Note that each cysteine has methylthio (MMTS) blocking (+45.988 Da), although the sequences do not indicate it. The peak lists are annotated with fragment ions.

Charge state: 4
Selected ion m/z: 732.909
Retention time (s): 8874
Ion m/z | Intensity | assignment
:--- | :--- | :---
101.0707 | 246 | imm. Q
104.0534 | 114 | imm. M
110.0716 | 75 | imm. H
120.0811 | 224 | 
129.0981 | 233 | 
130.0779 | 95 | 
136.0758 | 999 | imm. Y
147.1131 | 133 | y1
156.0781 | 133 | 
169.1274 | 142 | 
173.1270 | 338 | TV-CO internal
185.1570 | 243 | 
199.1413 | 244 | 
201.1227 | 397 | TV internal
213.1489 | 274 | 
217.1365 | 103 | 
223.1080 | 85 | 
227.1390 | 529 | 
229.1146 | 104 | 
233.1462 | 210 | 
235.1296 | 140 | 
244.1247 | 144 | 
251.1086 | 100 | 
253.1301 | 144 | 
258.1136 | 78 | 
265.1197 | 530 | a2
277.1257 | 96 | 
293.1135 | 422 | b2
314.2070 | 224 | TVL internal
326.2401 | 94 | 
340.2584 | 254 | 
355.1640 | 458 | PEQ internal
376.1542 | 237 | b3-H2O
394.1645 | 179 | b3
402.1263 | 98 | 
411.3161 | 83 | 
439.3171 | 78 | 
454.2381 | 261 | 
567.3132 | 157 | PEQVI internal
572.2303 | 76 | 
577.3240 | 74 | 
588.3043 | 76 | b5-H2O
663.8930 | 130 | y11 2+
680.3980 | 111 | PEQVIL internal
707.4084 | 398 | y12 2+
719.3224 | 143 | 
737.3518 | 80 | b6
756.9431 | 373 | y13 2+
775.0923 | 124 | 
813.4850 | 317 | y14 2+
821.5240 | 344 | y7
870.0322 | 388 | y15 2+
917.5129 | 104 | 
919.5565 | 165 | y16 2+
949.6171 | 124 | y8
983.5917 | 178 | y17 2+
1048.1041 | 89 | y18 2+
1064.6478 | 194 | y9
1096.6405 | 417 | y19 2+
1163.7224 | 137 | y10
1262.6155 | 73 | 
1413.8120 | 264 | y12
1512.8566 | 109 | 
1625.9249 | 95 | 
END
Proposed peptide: YETVLMPEQVILVSYVDKPHITLIK
Probability correct: 0.99
Calculated monoisotopic mass: 2927.6082 Da
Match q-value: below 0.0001
Organism: Gallus gallus
Precursor neutral mass: 2927.607 Da
Residues whose order the peaks leave open: Y1-E2, V4-M6, P19-I24

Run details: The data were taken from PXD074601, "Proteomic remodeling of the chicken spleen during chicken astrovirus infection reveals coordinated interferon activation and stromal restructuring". Organism(s): Gallus gallus. Experimental condition: strain: specific-pathogen-free White Leghorn; material: spleen; time: 4 days post-infection. Proteolytic enzyme: trypsin. The experiment used Q Exactive as its mass spectrometer.